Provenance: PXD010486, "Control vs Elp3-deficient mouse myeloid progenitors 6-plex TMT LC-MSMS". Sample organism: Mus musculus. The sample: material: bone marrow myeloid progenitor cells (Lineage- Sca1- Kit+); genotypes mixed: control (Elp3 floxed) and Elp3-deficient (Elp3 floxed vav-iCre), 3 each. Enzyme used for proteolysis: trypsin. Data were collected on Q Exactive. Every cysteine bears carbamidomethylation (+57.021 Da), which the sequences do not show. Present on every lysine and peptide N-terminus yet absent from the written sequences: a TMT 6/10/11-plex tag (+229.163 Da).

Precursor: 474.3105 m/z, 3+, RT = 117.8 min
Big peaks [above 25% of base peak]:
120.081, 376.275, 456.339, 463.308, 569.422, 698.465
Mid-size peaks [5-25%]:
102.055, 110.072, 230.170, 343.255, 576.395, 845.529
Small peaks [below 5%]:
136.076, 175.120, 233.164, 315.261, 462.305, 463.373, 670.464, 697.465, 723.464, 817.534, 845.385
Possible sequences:
#1 IILEFLSK: 99%
Elemental formula: C63[13C]8H119N11[15N]2O16
Share of listed intensity explained: 91%
Bond coverage: 7 of 7
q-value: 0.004
Protein's organism: Mus musculus
Precursor neutral mass: 1419.910 Da
Residues the ladder does not order: none
Marked peaks:
* 376.28 = y1
* 463.31 = y2
* 576.40 = y3
* 723.46 = y4
* 343.26 = b1
* 456.34 = b2
* 569.42 = b3
* 698.47 = b4
* 845.53 = b5
* 315.26 = a1
* 817.53 = a5
* 102.06 = Imm-E
* 120.08 = Imm-F
* 230.17 = cleaved tag